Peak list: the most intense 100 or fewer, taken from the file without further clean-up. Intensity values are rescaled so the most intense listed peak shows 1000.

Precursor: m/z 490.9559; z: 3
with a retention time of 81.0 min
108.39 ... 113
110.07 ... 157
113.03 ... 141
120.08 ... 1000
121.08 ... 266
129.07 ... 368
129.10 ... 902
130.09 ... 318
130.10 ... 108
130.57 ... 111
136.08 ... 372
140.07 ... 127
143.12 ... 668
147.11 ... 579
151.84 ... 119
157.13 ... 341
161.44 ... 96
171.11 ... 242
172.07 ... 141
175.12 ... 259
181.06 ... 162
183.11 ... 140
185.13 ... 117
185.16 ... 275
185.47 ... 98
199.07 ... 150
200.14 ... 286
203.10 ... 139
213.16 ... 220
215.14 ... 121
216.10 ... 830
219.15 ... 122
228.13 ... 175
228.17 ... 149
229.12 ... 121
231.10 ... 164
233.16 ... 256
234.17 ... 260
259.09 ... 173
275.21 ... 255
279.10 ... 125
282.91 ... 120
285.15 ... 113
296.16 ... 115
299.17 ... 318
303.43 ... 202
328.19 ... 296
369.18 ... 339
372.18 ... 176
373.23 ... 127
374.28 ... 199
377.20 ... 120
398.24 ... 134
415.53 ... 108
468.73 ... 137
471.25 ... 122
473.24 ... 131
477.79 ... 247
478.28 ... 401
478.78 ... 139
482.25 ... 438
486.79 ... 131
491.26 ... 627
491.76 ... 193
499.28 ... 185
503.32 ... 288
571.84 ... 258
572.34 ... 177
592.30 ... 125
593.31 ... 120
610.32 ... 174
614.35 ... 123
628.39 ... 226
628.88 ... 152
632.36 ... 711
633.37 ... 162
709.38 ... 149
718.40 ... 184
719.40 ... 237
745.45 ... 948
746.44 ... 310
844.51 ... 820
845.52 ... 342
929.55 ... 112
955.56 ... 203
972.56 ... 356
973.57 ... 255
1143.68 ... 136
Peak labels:
* 147.11 = y1+ +K
* 275.21 = y2+ +K
* 374.28 = y3+ +V
* 503.32 = y4+ +E
* 632.36 = y5+ +E
* 745.45 = y6+ +I
* 373.23 = y6++
* 844.51 = y7+ +V
* 972.56 = y8+ +Q
* 486.79 = y8++
* 571.84 = y10++ +GI
* 628.39 = y11++ +L
* 216.10 = b2+ +TN
* 499.28 = b5+ +LGI
* 129.10 = y1-H2O+
* 130.09 = y1-NH3+
* 614.35 = y5-H2O+
* 955.56 = y8-NH3+
* 477.79 = y8-H2O++
* 478.28 = y8-NH3++
* 199.07 = b2-NH3+
* 369.18 = b4-NH3+
* 482.25 = b5-NH3+
* 610.32 = b6-NH3+
* 709.38 = b7-NH3+
* 143.12 = internal-LG-CO
* 171.11 = internal-LG
* 185.16 = internal-VI-CO
* 200.14 = internal-NL-CO
* 213.16 = internal-VI
* 228.13 = internal-NL
* 228.17 = internal-VK
* 229.12 = internal-EV
* 231.10 = internal-EE-CO
* 259.09 = internal-EE
* 285.15 = internal-NLG
* 299.17 = internal-GIQ
* 372.18 = internal-IEE
* 398.24 = internal-NLGI
* 471.25 = internal-VIEE
* 130.10 = y1-H2O+ iso1
* 478.78 = y8-NH3++ iso1
* 633.37 = y5+ iso1
* 845.52 = y7+ iso1
Interpretation: TNLGIQVIEEVKK, probability 99%
Mods: none; Formula: C65H115N17O21; Calculated monoisotopic mass: 1469.8453 Da; Precursor mass error: +0.4 ppm; Matched intensity: 60%; Bond coverage: 10 of 12; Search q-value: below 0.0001; Protein match: AAA domain-containing protein (BATR1942_18565, A0ABN3ZGC7); Residues: 190-202; Protein's organism: Bacillus atrophaeus; Measured neutral mass: 1469.846 Da

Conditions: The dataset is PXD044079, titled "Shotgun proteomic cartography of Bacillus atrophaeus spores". organism=Bacillus atrophaeus ATCC 9372. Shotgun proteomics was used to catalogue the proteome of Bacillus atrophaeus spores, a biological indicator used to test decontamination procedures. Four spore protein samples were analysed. Recorded for this sample: strain: ATCC 9372; material: spores; extract: SDS-PAGE single band, trypsin digest. Proteolytic enzyme: trypsin. Instrument of acquisition: Q Exactive HF.